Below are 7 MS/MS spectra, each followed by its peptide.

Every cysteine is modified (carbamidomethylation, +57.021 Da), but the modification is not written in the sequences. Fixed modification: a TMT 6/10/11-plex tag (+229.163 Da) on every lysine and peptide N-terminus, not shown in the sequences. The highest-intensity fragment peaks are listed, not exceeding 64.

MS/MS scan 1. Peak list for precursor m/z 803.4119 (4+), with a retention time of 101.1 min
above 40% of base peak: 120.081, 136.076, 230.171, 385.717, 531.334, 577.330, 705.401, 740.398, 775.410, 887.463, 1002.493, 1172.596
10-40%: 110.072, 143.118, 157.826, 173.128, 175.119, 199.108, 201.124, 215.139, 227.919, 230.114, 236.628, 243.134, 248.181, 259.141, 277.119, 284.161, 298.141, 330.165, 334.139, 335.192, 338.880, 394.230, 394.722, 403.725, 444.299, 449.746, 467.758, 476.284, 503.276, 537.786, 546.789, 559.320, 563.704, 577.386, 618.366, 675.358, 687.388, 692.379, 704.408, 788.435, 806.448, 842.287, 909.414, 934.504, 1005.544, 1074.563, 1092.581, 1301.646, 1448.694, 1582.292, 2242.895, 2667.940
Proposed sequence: TLSSSTQASLEIDSLFEGIDFYTSITR
Certainty: very high, 99%
Other candidates: none found
Precursor mass error: +0.1 ppm | Bonds covered: 17 of 26 | Protein match: Heat shock 70 kDa protein 1A (HSPA1A, P0DMV8) | Precursor neutral mass: 3209.618 Da
What each peak is:
120.08  immonium F
136.08  immonium Y
173.13  LS-28 internal
175.12  y1
201.12  LS internal
215.14  IT internal
230.11  TQ internal
230.17  cleaved tag
243.13  LE internal
259.14  y2-17
277.12  FE internal
330.17  SLE internal
334.14  FEG internal
444.30  b2
476.28  y4
531.33  b3
559.32  y5-18
577.33  y5
618.37  b4
687.39  b5-18
705.40  b5
740.40  y6
788.44  b6-18
806.45  b6
887.46  y7
934.50  b7
1002.49  y8
1005.54  b8
1074.56  b9-18
1092.58  b9
1172.60  y10
1301.65  y11
1448.69  y12

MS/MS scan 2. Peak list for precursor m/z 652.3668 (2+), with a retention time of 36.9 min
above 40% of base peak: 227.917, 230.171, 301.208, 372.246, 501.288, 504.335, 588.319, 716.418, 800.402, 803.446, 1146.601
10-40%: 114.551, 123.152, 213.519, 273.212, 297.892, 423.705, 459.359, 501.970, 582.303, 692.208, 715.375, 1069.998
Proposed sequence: AAESPDQK
Certainty: very high, 99%
Other candidates: none found
Precursor mass error: +0.4 ppm | Bonds covered: 5 of 7 | Protein match: Monocarboxylate transporter 1 (SLC16A1, P53985) | Precursor neutral mass: 1302.719 Da
What each peak is:
230.17  cleaved tag
273.21  a1
301.21  b1
372.25  b2
501.29  b3
504.34  y2
588.32  b4
716.42  y4
800.40  b6
803.45  y5

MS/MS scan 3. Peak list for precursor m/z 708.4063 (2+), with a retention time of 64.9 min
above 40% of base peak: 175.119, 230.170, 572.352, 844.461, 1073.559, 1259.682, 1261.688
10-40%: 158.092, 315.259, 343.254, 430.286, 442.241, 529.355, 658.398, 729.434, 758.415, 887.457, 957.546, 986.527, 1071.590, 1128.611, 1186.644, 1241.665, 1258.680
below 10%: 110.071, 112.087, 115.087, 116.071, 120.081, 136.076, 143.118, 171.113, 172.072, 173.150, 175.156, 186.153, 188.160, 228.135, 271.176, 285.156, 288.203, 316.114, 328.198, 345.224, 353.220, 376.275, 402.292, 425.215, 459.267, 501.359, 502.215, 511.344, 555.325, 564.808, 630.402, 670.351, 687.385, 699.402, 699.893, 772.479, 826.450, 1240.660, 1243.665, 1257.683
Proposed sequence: LSVEADINGLR
Certainty: very high, 99%
Other candidates: none found
Precursor mass error: -0.2 ppm | Bonds covered: 10 of 10 | Protein match: Keratin, type I cytoskeletal 17 (KRT17, Q04695) | Precursor neutral mass: 1414.798 Da
What each peak is:
112.09  immonium R-17
143.12  GL-28 internal
158.09  y1-17
171.11  GL internal
172.07  NG internal
175.12  y1
228.14  IN internal
230.17  cleaved tag
271.18  y2-17
285.16  ING internal
288.20  y2
315.26  a1
316.11  EAD internal
328.20  y3-17
343.25  b1
345.22  y3
402.29  a2
430.29  b2
442.24  y4-17
459.27  y4
501.36  a3
511.34  b3-18
529.36  b3
555.33  y5-17
572.35  y5
630.40  a4
658.40  b4
670.35  y6-17
687.39  y6
699.40  p-18(2+)
699.89  p-17(2+)
729.43  b5
758.42  y7
826.45  b6-18
844.46  b6
887.46  y8
957.55  b7
986.53  y9
1071.59  b8
1073.56  y10
1128.61  b9

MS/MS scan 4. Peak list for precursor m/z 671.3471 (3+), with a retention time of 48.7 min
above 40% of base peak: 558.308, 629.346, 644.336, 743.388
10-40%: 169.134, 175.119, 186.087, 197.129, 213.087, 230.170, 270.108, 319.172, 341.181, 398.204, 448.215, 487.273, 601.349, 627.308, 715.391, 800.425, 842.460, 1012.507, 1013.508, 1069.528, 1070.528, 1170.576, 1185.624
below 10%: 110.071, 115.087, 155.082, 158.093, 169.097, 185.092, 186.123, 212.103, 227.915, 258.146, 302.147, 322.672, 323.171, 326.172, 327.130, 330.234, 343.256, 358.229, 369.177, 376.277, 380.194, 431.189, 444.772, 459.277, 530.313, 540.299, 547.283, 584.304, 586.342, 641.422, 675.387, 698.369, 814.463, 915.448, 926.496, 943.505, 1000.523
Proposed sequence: GAEAANVTGPDGVPVEGSR
Certainty: very high, 99%
Other candidates: none found
Precursor mass error: +1.1 ppm | Bonds covered: 15 of 18 | Protein match: Y-box-binding protein 3 (YBX3, P16989) | Precursor neutral mass: 2011.019 Da
What each peak is:
155.08  GP internal
158.09  y1-17
169.13  VP-28 internal
175.12  y1
185.09  PD-28 internal
186.09  AN internal
197.13  VP internal
213.09  PD internal
230.17  cleaved tag
258.15  VTG internal
270.11  GPD internal
302.15  y3-17
319.17  y3
322.67  y6(2+)
326.17  PVE internal
327.13  GPDG internal
330.23  a2
358.23  b2
369.18  PDGV internal
431.19  y4-17
448.22  y4
459.28  a3
487.27  b3
530.31  a4
540.30  b4-18
547.28  y5
558.31  b4
601.35  a5
627.31  y6-17
629.35  b5
644.34  y6
715.39  a6
743.39  b6
800.43  y8
814.46  a7
842.46  b7
915.45  y9
943.51  b8
1000.52  b9
1012.51  y10
1013.51  y10 isotope
1069.53  y11
1070.53  y11 isotope
1170.58  y12

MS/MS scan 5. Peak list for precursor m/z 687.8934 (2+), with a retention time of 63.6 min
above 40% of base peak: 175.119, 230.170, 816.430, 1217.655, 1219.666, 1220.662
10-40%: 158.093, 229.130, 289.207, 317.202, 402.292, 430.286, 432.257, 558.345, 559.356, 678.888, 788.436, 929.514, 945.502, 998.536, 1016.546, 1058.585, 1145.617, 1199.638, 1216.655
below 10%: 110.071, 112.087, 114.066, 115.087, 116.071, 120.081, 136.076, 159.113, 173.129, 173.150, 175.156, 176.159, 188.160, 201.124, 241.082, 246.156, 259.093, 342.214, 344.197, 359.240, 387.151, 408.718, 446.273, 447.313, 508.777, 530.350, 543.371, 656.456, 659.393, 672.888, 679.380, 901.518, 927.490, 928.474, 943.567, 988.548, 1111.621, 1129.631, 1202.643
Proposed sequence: SLQEELSLAR
Certainty: very high, 99%
Other candidates: none found
Precursor mass error: +0.4 ppm | Bonds covered: 8 of 9 | Protein match: Golgin subfamily B member 1 (GOLGB1, Q14789) | Precursor neutral mass: 1373.772 Da
What each peak is:
112.09  immonium R-17
158.09  y1-17
173.13  LS-28 internal
175.12  y1
201.12  LS internal
229.13  y2-17
230.17  cleaved tag
241.08  EE-18 internal
246.16  y2
259.09  EE internal
289.21  a1
317.20  b1
342.21  y3-17
359.24  y3
387.15  QEE internal
402.29  a2
430.29  b2
446.27  y4
530.35  a3
558.35  b3
559.36  y5
678.89  p-18(2+)
679.38  p-17(2+)
788.44  a5
816.43  b5
901.52  a6
927.49  y8-18
928.47  y8-17
929.51  b6
945.50  y8
988.55  a7
998.54  b7-18
1016.55  b7
1058.59  y9
1111.62  b8-18
1129.63  b8

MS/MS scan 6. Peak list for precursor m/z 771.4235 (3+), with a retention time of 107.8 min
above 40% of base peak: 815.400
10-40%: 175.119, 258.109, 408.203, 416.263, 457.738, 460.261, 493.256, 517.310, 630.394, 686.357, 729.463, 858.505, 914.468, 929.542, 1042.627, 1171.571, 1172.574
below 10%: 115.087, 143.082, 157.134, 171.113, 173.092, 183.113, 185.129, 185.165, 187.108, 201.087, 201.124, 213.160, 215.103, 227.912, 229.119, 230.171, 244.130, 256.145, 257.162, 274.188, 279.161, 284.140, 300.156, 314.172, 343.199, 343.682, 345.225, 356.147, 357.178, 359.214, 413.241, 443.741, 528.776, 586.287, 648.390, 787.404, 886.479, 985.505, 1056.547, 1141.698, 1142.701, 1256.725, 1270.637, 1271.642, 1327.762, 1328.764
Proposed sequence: ETPEEVAADVLAEVITAAVR
Certainty: very high, 99%
Other candidates: none found
Precursor mass error: +0.6 ppm | Bonds covered: 18 of 19 | Protein match: A-kinase anchor protein 8 (AKAP8, O43823) | Precursor neutral mass: 2311.249 Da
What each peak is:
115.09  AA-28 internal
143.08  AA internal
157.13  LA-28 internal
171.11  VA internal
173.09  TA internal
175.12  y1
185.13  LA internal
185.17  VL-28 internal
187.11  DV-28 internal
201.09  AE internal
201.12  EV-28 internal
213.16  VL internal
215.10  DV internal
229.12  EV internal
230.17  cleaved tag
244.13  TAA internal
257.16  y2-17
258.11  AAD internal
274.19  y2
300.16  EVA internal
314.17  LAE internal
343.20  TAAV internal
345.23  y3
356.15  PEE internal
357.18  VAAD internal
359.21  b1
413.24  VLAE internal
416.26  y4
460.26  b2
517.31  y5
630.39  y6
686.36  b4
729.46  y7
787.40  a5
815.40  b5
858.51  y8
886.48  a6
914.47  b6
929.54  y9
985.51  b7
1042.63  y10
1056.55  b8
1141.70  y11
1142.70  y11 isotope
1171.57  b9
1172.57  b9 isotope
1256.73  y12
1270.64  b10
1271.64  b10 isotope
1327.76  y13
1328.76  y13 isotope

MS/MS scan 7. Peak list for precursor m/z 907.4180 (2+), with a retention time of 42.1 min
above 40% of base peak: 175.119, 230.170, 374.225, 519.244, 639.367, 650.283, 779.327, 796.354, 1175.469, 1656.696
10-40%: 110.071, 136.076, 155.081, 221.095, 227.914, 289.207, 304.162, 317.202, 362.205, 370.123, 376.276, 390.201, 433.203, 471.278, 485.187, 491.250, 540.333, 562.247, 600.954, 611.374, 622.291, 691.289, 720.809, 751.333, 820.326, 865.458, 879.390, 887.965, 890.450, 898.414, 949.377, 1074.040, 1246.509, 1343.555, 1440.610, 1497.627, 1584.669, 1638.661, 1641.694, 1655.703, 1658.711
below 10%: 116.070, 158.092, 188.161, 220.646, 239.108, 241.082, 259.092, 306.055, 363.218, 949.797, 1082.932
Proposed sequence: SGPPAPEEEEEEER
Certainty: very high, 99%
Other candidates: none found
Precursor mass error: -0.1 ppm | Bonds covered: 12 of 13 | Protein match: Sister chromatid cohesion protein PDS5 homolog B (PDS5B, Q9NTI5) | Precursor neutral mass: 1812.821 Da
What each peak is:
158.09  y1-17
175.12  y1
230.17  cleaved tag
289.21  a1
304.16  y2
317.20  b1
374.23  b2
433.20  y3
471.28  b3
485.19  PEEE internal
562.25  y4
611.37  a5
639.37  b5
691.29  y5
720.81  y12(2+)
820.33  y6
865.46  b7
898.41  p-18(2+)
949.38  y7
1175.47  y9
1246.51  y10
1343.56  y11
1440.61  y12
1497.63  y13

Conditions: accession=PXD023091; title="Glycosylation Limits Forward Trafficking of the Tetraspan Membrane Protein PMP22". The sample is from Homo sapiens. Recorded for this sample: strain: HEK293; material: cell lysate; treatment: anti-myc co-immunoprecipitation (PMP22 bait); extract: anti-myc immunoprecipitate; method: TMT 6-plex, MudPIT LC-MS/MS. The protease used was trypsin. These are HCD spectra.